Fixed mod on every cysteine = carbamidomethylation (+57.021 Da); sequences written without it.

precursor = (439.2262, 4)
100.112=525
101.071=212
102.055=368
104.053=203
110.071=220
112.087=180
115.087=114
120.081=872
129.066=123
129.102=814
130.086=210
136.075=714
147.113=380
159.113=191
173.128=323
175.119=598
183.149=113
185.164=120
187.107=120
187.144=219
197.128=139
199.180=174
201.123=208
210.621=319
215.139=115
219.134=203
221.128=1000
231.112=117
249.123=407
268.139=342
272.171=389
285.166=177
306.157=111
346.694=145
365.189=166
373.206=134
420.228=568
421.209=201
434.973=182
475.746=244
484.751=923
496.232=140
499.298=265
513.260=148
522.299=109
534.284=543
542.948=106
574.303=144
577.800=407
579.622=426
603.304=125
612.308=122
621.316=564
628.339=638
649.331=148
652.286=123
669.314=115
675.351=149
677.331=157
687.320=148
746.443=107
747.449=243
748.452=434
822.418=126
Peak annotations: y1 = 175.119; y2 = 272.171; y5++ = 346.694; y6++ = 420.228; y7++ = 484.751; y8++ = 534.284; y9++ = 577.800; y10++ = 621.316; b2 = 285.166; b4 = 513.260; b6 = 687.320; y4-NH3 = 574.303; y5-NH3 = 675.351; y6-NH3 = 822.418; y7-H2O++ = 475.746; y10-H2O++ = 612.308; b2-NH3 = 268.139; b3-NH3 = 365.189; b4-NH3 = 496.232; b6-H2O = 669.314; a1 = 101.071; internal-SV-CO = 159.113; internal-SV = 187.107; internal-FT-CO = 221.128; internal-FT-H2O = 231.112; internal-FT = 249.123; immonium E = 102.055; immonium M = 104.053; immonium R-NH3 = 112.087; immonium F = 120.081; immonium Y = 136.075
Possible sequences:
1. QRPMSSVEFTYRPR | 0.99
Modifications: none | Calculated mass: 1752.8730 Da | Error: +1.5 ppm | Cleavages seen: 9 of 13 | Protein: Protein FAM186B (FAM186B, Q8IYM0) | Residues: 608-621 | Taxon: Homo sapiens | Residues the ladder does not order: Q1-R2, P3-M4, T10-R12

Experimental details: The specimen is from Homo sapiens. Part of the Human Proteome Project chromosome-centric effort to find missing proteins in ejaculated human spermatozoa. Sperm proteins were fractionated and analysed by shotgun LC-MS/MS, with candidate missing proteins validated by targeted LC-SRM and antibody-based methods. Recorded for this sample: material: ejaculated spermatozoa. Proteolysis: trypsin. Fragmentation type: HCD.